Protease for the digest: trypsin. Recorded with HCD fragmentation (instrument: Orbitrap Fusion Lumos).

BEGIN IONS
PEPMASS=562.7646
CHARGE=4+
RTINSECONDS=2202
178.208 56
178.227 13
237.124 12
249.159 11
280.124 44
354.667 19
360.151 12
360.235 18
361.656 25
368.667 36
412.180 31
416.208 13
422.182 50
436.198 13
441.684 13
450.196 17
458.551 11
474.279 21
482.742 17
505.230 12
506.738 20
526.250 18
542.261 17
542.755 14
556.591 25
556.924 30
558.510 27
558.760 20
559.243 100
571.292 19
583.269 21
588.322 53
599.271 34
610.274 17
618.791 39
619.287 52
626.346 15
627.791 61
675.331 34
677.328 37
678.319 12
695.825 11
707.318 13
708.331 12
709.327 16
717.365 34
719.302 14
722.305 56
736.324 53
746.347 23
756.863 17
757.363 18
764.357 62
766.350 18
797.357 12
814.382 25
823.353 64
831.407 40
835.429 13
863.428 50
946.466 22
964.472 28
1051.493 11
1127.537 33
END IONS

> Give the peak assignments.
360.235 is y3 +GRK, 474.279 is y4 +N, 588.322 is y5 +N, 717.365 is y6 +E, 831.407 is y7 +N, 416.208 is y7^2+, 1051.493 is y9 +GY, 526.250 is y9^2+, 583.269 is y10^2+ +N, 618.791 is y11^2+ +A, 675.331 is y12^2+ +L, 756.863 is y13^2+ +Y, 707.318 is y17^3+, 599.271 is b4, 736.324 is b5 +H, 368.667 is b5^2+, 450.196 is b6^2+ +Y, 506.738 is b7^2+ +L, 542.261 is b8^2+ +A, 627.791 is b10^2+ +NG, 709.327 is b11^2+ +Y, 766.350 is b12^2+ +N, 571.292 is y5-NH3, 814.382 is y7-NH3, 610.274 is y11-NH3^2+, 719.302 is b5-NH3, 360.151 is b5-NH3^2+, 441.684 is b6-NH3^2+, 708.331 is a5, 558.510 is precursor-NH3^4+, 558.760 is precursor-NH3^4+ M+1, 619.287 is y11^2+ M+1, 757.363 is y13^2+ M+1

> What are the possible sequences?
KC(+57.02)YFHYLANGYNENNGRK, 99%
Apparently also in the isolation window: YRLEDSVTYHC(+57.02)SR (3+, m/z 562.60): 422.182 is y3, 559.243 is y4, 677.328 is b5, 722.305 is y5, 764.357 is b6, 823.353 is y6, 863.428 is b7, 964.472 is b8, 1127.537 is b9